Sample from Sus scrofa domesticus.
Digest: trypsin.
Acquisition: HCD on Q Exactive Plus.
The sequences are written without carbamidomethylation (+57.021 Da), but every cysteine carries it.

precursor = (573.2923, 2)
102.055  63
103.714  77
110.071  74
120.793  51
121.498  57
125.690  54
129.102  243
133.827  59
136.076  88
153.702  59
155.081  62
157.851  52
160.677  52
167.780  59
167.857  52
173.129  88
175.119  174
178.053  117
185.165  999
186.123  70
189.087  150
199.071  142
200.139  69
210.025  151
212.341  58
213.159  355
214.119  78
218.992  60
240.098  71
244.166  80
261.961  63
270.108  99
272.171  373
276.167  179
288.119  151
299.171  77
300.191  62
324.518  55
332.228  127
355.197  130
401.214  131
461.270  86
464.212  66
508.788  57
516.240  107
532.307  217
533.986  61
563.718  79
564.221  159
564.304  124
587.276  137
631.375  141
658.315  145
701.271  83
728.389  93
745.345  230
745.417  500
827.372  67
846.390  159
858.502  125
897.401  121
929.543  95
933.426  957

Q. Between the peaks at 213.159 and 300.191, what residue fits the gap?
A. The peaks are 87.032 apart, matching serine (S) with residue mass 87.032.

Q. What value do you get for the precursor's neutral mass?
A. Result 1144.570 Da; calc: (m/z − 1.00728) × 2.

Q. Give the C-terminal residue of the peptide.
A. The residue is arginine (R).

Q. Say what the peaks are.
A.
y1: 175.119
y2: 272.171
y3: 401.214
y4: 516.240
y5: 587.276
y6: 658.315
y7: 745.345
y8: 846.390
y9: 933.426
b2: 213.159
b3: 300.191
a2: 185.165
ST internal: 189.087
imm E: 102.055

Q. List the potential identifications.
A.
1. VISTSAADEPR (very high)